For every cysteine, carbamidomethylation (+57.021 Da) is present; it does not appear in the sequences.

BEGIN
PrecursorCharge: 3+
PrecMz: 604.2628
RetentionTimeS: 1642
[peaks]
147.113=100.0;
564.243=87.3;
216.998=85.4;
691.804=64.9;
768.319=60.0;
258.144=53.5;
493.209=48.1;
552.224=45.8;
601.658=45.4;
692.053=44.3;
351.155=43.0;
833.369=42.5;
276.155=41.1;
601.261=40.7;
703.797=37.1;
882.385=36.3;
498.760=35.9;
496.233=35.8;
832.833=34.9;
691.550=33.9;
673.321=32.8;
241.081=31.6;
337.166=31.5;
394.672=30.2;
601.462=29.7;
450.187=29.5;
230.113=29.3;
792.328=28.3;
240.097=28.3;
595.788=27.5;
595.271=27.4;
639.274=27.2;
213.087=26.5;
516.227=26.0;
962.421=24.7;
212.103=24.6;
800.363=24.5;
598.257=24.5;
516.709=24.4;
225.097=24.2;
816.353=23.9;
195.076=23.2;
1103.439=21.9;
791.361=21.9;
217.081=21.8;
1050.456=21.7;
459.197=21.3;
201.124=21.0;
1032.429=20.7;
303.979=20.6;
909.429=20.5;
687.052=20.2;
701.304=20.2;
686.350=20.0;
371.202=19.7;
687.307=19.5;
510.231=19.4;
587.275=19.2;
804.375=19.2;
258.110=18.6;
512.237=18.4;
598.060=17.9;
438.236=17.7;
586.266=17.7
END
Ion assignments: 147.113 -> y1 +K, 276.155 -> y2 +E, 792.328 -> y6, 882.385 -> b7, 510.231 -> b8++ +H, 639.274 -> b10++ +EE, 703.797 -> b11++ +E, 768.319 -> b12++ +E, 832.833 -> b13++ +E, 258.144 -> y2-H2O, 516.227 -> y4-H2O, 598.257 -> precursor-H2O+++
First choice: (pyro)-QDEEQRLHEEEEEK - probable
Mods: cyclisation to pyroglutamate on the N-terminus
Elemental formula: C73H111N21O33
Theoretical neutral mass: 1809.7653 Da
Precursor error: +0.7 ppm
Share of listed intensity explained: 24%
Bond coverage: 6 of 13
Protein: Calreticulin (CALR, P52193)
Residues: 361-374
Organism: Bos taurus
Measured neutral mass: 1809.767 Da
Order not shown by the fragments: Q1-L7

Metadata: Species of origin: Bos taurus. Holstein bull calves were fed a high or moderate plane of nutrition for the first 12 weeks of life. Testes parenchyma proteomes were compared to see how early life nutrition affects testicular development. The sample: material: testes parenchyma. The protein sample was treated with trypsin for digestion. Run on Q Exactive, fragmented with HCD.